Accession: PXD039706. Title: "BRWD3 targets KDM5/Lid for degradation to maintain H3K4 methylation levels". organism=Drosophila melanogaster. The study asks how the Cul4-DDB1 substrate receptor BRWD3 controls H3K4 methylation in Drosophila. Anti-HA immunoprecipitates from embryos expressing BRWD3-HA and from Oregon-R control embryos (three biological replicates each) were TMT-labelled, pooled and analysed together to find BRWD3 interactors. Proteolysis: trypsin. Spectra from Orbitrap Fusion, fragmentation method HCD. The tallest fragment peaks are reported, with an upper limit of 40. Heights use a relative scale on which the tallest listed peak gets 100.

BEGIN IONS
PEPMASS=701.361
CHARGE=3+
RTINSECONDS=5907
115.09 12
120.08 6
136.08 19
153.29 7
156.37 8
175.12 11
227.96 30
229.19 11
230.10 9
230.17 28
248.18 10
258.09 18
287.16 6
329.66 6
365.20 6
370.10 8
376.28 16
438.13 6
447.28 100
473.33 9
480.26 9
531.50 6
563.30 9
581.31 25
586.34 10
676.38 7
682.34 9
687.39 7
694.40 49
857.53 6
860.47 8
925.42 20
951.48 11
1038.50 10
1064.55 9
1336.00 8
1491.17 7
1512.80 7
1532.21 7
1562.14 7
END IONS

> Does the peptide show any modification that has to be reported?
Yes, the peptide is modified: a TMT 6/10/11-plex tag on the N-terminus and carbamidomethylation on C6.

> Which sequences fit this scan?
{"(+229.16)-SYTLPC(+57.02)LINEMVYNR": "very strong, 99%"}

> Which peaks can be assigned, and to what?
imm Y = 136.08 | y1 = 175.12 | cleaved tag = 230.17 | b2 = 480.26 | b3-H2O = 563.30 | b3 = 581.31 | b4-H2O = 676.38 | y5 = 682.34 | b4 = 694.40 | y7 = 925.42 | b6 = 951.48 | y8 = 1038.50 | b7 = 1064.55

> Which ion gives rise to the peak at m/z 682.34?
The ion y5 accounts for m/z 682.34: the last 5 residues (MVYNR), charge 1+.

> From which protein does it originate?
Vitellogenin receptor Yl (yl, P98163), residues 733 to 747 (shared; other genes: 1).

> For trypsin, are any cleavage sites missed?
None present.